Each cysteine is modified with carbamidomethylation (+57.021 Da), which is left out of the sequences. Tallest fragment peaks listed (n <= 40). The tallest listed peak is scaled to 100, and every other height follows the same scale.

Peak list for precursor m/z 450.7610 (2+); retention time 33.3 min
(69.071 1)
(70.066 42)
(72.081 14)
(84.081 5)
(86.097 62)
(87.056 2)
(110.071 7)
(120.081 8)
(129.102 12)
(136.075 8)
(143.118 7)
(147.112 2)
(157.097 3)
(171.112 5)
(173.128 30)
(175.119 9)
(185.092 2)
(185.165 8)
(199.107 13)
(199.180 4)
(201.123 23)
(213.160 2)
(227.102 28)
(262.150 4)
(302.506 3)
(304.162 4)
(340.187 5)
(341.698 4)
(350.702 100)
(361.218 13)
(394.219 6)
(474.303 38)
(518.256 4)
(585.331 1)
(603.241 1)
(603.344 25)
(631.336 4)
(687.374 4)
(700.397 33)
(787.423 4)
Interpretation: ISPEIVSR [0.99]
Mods: none
Molecular formula: C39H69N11O13
Calculated mass: 899.5076 Da
Error: -0.2 ppm
Explained intensity: 85%
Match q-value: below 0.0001
Order not shown by the fragments: none
Fragment matches: 175.119 [y1 +R] | 262.150 [y2 +S] | 361.218 [y3 +V] | 474.303 [y4 +I] | 603.344 [y5 +E] | 700.397 [y6 +P] | 350.702 [y6 2+] | 787.423 [y7 +S] | 394.219 [y7 2+] | 201.123 [b2 +IS] | 585.331 [y5-H2O] | 341.698 [y6-H2O 2+] | 173.128 [a2] | 157.097 [SP-CO internal] | 185.092 [SP internal] | 185.165 [IV-CO internal] | 199.107 [PE-CO internal] | 213.160 [IV internal] | 227.102 [PE internal] | 340.187 [PEI internal] | 70.066 [Imm-P] | 72.081 [Imm-V] | 86.097 [Imm-L/I]

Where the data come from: Origin (species): Nasonia vitripennis. Proteolysis was carried out with trypsin. The mass spectrometer used for acquisition was Q Exactive HF.